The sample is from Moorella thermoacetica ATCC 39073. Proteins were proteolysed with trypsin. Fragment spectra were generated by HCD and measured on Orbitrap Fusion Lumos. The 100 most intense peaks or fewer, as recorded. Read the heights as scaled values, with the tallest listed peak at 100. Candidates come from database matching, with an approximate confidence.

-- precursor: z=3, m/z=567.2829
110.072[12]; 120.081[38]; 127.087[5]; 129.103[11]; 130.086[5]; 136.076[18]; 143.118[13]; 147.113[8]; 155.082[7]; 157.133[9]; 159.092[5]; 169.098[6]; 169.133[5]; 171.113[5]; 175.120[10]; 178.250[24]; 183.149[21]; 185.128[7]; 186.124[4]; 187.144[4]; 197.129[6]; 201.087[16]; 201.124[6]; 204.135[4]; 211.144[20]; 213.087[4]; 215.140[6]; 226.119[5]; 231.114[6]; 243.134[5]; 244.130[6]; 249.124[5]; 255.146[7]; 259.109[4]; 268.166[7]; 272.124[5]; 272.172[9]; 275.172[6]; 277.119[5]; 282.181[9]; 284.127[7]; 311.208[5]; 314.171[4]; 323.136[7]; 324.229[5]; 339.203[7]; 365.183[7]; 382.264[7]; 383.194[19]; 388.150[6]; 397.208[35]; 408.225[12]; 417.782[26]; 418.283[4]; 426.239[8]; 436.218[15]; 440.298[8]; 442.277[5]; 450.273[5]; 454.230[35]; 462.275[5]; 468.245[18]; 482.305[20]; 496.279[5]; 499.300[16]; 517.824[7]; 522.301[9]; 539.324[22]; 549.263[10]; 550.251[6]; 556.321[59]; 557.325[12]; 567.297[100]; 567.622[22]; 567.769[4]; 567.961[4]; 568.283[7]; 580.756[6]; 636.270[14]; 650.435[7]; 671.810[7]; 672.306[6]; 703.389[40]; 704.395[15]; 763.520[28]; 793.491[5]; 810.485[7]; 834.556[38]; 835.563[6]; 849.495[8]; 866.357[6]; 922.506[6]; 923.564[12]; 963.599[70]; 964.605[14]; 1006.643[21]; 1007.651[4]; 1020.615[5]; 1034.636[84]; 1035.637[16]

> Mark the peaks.
y1 +R = 175.120; y2 +P = 272.172; y3++ +V = 186.124; y4 +A = 442.277; y5 +G = 499.300; y6 +G = 556.321; y7 +F = 703.389; b2 +EF = 277.119; y2-NH3 = 255.146; b2-H2O = 259.109; b3-H2O = 388.150; b5-H2O = 636.270; b7-H2O = 866.357; a2 = 249.124; int(AVP) = 268.166; F immonium = 120.081; y6 M+1 = 557.325; y7 M+1 = 704.395

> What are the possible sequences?
EFEFTETIFGGAVPR, probability 99%

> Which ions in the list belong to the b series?
b2.